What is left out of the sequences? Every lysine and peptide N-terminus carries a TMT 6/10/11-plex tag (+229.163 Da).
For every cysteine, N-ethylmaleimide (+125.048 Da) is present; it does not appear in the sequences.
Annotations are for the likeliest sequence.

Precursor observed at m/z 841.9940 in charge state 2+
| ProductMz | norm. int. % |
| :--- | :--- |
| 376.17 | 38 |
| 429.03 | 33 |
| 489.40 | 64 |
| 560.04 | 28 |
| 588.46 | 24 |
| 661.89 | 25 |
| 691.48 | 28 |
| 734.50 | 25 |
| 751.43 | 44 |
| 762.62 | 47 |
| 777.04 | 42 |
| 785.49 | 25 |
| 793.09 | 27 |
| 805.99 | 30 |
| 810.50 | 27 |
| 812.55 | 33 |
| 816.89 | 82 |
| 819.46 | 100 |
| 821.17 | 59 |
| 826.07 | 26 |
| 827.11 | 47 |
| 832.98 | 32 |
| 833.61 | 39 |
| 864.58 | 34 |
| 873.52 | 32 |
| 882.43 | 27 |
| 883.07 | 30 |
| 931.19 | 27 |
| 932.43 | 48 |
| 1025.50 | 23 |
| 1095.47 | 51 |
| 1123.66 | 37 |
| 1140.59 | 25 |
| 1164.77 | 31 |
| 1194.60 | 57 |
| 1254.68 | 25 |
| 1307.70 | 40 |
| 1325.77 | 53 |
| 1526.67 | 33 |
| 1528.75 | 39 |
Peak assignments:
- 819.46: b5
- 489.40: y2
- 1194.60: b8
- 1325.77: y9
- 1095.47: b7
- 932.43: b6
- 751.43: y4
- 1307.70: b9
- 376.17: y1
- 1123.66: y7
- 864.58: y5
- 832.98: parent-18(2+)
- 691.48: b4
- 734.50: y4-17
- 1254.68: y8
- 588.46: y3
Top candidate: QAMMQLYVLK (prob. 0.99)
Modified residues: only the fixed ones; Molecular formula: C71[13C]8H133N15[15N]2O18S2; Monoisotopic mass: 1681.9665 Da; Intensity explained: 46%; Bonds covered: 9 of 9; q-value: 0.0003; Measured neutral mass: 1681.973 Da; Order not shown by the fragments: none

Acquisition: The sample analysed here came from Mus musculus. Enzyme: trypsin. Instrument: LTQ Orbitrap Velos (fragmentation by CID). MS2 resolution: low (0.5 m/z tolerance).